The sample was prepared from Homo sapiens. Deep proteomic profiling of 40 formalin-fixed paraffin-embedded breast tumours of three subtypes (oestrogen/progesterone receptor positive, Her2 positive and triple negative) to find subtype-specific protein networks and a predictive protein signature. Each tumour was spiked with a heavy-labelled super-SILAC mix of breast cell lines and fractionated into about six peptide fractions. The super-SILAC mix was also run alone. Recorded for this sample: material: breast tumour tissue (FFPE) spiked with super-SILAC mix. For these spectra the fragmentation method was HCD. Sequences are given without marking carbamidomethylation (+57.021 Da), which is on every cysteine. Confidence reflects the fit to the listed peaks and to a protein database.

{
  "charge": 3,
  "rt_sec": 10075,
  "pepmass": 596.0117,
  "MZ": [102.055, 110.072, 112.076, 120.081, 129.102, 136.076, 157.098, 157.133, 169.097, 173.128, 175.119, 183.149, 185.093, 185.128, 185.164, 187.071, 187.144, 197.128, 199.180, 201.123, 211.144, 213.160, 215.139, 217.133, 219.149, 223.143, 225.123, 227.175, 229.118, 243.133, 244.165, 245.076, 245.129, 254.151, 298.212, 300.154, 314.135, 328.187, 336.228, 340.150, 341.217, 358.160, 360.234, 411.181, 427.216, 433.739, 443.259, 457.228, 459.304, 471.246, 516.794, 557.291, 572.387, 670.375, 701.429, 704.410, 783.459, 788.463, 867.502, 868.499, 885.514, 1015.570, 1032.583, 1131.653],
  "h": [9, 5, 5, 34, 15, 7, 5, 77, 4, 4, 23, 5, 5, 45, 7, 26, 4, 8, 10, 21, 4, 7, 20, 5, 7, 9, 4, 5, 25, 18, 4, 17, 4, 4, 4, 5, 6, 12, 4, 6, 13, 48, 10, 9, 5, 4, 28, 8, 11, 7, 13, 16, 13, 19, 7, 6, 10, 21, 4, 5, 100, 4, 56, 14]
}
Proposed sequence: AILEDLVFPSEIVGKR
Confidence in the match: 0.99
Also possible: none
Modified residues: none; Calculated monoisotopic mass: 1785.0036 Da; Mass error: +5.4 ppm; Protein's organism: Homo sapiens; Precursor neutral mass: 1785.013 Da
Peak identities: 885.514 y8, 157.133 a2, 1032.583 y9, 358.160 internal LED, 185.128 b2, 120.081 imm F, 443.259 y8++, 229.118 internal DL, 175.119 y1, 201.123 internal DL-CO, 788.463 y7, 215.139 internal LE-CO, 243.133 internal LE, 245.076 internal ED, 129.102 internal VG-CO, 1131.653 y10, 516.794 y9++, 572.387 y5, 328.187 internal DLV, 459.304 y4, 199.180 internal IL-CO, 360.234 y3, 102.055 imm E, 457.228 internal EDLV, 185.164 internal LV-CO, 471.246 internal ILED, 213.160 internal LV, 701.429 y6, 340.150 internal LED-H2O, 314.135 internal PSE, 227.175 internal IL, 157.098 internal VG, 185.093 internal PS, 427.216 internal PSEI, 217.133 internal FP-CO, 867.502 y8-H2O, 225.123 internal LE-H2O, 298.212 b3, 245.129 internal FP